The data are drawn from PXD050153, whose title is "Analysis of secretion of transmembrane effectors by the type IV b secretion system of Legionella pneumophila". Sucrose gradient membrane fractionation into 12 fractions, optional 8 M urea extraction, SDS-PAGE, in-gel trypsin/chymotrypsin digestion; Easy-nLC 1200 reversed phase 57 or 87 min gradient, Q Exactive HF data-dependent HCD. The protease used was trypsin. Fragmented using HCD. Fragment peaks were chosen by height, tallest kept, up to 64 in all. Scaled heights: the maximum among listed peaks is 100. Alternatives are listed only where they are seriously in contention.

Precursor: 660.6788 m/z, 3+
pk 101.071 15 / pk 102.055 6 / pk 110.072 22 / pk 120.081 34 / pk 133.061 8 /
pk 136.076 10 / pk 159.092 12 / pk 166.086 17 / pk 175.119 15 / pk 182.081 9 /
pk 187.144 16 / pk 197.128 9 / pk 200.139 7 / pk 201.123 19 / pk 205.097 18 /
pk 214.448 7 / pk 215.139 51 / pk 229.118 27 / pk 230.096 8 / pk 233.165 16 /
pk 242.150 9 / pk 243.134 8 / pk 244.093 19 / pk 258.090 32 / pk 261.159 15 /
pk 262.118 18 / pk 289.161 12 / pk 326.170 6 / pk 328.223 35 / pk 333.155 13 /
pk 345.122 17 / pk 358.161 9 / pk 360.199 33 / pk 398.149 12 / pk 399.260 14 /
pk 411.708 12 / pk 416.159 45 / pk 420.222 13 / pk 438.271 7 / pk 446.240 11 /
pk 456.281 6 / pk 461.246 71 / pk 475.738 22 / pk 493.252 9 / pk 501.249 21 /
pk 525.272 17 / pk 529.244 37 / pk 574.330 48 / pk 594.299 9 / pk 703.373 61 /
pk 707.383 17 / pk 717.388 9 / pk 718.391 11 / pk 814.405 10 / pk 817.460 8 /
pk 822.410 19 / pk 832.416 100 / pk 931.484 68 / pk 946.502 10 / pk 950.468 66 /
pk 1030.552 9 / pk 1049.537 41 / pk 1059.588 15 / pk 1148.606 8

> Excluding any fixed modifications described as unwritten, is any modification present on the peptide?
No modification to report.

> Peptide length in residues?
It has 18 residues.

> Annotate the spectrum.
y1 (175.119) | y2 (289.161) | y3 (360.199) | y4 (461.246) | y5 (574.330) | y6 (703.373) | y7 (832.416) | y8 (931.484) | y9 (1030.552) | b5 (493.252) | b6 (594.299) | b7 (707.383) | b8 (822.410) | b8++ (411.708) | b9 (950.468) | b9++ (475.738) | b10 (1049.537) | b10++ (525.272) | b11 (1148.606) | y7-H2O (814.405) | TL-CO internal (187.144) | TL-H2O internal (197.128) | LD-CO internal (201.123) | TL internal (215.139) | LD internal (229.118) | EI internal (243.134) | DQ internal (244.093) | VEE internal (358.161) | immonium Q (101.071) | immonium E (102.055) | immonium H (110.072)

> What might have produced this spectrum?
  GLHGQTLDQVVEEITANR | 99%

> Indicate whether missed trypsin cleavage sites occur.
No, none.

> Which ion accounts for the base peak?
m/z 832.416: y7, the last 7 residues (EEITANR), charge 1+.

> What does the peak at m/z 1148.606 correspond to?
The peak at m/z 1148.606 is the ion b11, which here means the first 11 residues (GLHGQTLDQVV), charge 1+.